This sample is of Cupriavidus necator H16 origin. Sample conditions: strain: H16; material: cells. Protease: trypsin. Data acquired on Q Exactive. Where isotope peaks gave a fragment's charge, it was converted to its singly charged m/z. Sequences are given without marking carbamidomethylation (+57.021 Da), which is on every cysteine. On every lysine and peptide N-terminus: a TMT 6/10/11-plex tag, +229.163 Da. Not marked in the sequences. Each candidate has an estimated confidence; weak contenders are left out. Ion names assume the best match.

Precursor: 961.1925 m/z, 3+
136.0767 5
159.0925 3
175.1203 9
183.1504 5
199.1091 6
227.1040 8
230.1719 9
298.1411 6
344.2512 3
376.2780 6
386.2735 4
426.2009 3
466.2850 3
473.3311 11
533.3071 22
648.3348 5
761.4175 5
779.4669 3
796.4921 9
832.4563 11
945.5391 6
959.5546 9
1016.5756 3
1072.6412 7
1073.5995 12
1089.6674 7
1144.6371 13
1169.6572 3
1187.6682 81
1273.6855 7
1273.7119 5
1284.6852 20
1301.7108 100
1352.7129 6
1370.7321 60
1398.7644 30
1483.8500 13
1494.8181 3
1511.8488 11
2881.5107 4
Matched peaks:
136.0767 → immonium Y
175.1203 → y1
199.1091 → internal PE-CO
227.1040 → internal PE
230.1719 → cleaved tag
298.1411 → internal PEA
386.2735 → b1
426.2009 → internal PEAGA
533.3071 → y5
648.3348 → y6
761.4175 → y7
779.4669 → b5-NH3
796.4921 → b5
832.4563 → y8
945.5391 → y9
959.5546 → b6
1016.5756 → y10
1072.6412 → b7
1073.5995 → y11
1144.6371 → y12
1169.6572 → b8-H2O
1187.6682 → b8
1273.6855 → y13
1273.7119 → a9
1284.6852 → b9-NH3
1301.7108 → b9
1352.7129 → y14-H2O
1370.7321 → y14
1398.7644 → b10
1483.8500 → a11
1494.8181 → b11-NH3
1511.8488 → b11
Rank 1: RPALEYLDNPLPEAGALALDSSLAR
Certainty: 99%
Chemical formula: C125[13C]4H210N33[15N]O40; Share of listed intensity explained: 92%; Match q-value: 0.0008; From protein: CDP-glucose 4,6-dehydratase (rfbG, Q0K7P9); Protein positions: 287-311; Species: Cupriavidus necator; Measured neutral mass: 2880.556 Da